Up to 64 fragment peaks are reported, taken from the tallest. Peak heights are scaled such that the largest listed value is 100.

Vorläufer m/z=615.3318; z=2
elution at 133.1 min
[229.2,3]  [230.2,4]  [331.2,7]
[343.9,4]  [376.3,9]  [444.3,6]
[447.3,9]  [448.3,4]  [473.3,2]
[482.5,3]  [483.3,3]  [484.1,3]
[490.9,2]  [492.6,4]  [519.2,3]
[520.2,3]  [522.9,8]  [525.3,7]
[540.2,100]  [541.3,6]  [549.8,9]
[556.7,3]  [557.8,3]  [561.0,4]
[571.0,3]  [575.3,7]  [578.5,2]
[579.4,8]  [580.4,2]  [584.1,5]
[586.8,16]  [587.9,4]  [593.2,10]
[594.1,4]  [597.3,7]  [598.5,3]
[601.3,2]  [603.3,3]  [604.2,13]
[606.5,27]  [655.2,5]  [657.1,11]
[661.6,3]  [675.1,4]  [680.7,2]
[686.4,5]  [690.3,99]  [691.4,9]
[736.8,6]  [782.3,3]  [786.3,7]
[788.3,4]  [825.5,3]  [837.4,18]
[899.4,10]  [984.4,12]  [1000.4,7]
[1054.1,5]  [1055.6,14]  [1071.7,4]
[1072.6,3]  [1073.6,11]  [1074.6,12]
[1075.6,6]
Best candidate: (+229.16)-TLMDFFAR
Probability: 99%
Other contenders: none
Theoretical neutral mass: 1228.6477 Da
Matched intensity: 56%
Bonds covered: 7 of 7
Protein match: E3 ubiquitin-protein ligase (PAPYR_2311, A0ABQ8UQ38)
Residues: 1894-1901
Residues the ladder does not order: none
Fragment matches: 331.2 -> b1 | 444.3 -> b2 | 540.2 -> y4 | 541.3 -> y4 isotope | 575.3 -> b3 | 606.5 -> prec-H2O 2+ | 655.2 -> y5 | 690.3 -> b4 | 691.4 -> b4 isotope | 786.3 -> y6 | 837.4 -> b5 | 899.4 -> y7 | 984.4 -> b6 | 1055.6 -> b7

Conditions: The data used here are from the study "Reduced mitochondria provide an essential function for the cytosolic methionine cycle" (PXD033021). organism=Paratrimastix pyriformis. Sample conditions: material: cells; tmt channels: differential centrifugation subcellular fractions (LOPIT). Enzyme used for proteolysis: trypsin. Instrument and fragmentation method: Orbitrap Fusion, CID. The fragment scans are low resolution (about ±0.5 m/z).